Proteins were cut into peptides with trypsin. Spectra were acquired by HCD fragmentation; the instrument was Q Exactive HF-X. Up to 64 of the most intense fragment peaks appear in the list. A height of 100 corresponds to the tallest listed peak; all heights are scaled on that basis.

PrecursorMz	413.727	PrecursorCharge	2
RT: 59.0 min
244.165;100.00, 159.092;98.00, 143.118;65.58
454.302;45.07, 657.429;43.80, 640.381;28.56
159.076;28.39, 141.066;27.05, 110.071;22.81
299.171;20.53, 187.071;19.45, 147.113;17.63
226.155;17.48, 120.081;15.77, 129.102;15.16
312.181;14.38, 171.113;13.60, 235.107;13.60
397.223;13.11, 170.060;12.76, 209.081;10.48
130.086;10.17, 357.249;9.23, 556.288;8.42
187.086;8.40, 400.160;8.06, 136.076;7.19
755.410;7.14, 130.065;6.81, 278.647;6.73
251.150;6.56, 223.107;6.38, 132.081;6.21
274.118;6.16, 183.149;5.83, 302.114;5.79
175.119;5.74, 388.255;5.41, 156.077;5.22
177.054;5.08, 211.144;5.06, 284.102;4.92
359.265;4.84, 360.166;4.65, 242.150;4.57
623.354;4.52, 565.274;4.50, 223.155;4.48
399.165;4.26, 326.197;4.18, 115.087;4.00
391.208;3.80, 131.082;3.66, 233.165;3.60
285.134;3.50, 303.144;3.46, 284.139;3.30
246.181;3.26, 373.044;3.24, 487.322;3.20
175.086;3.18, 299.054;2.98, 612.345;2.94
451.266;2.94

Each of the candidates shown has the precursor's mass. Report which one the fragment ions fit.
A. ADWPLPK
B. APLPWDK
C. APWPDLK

Answer: A, ADWPLPK.

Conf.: 99%
Ion assignments: y1-H2O at 129.102; y1-NH3 at 130.086; y1 at 147.113; a2 at 159.076; W immonium at 159.092; int(PL-CO) at 183.149; b2 at 187.071; int(PL) at 211.144; y2-H2O at 226.155; y2 at 244.165; int(DW-CO) at 274.118; int(WP) at 284.139; int(DW) at 302.114; y5-NH3++ at 312.181; y3 at 357.249; int(WPL) at 397.223; int(DWP) at 399.165; y4 at 454.302; b5-H2O at 565.274; y5-NH3 at 623.354; y5 at 640.381; y6 at 755.410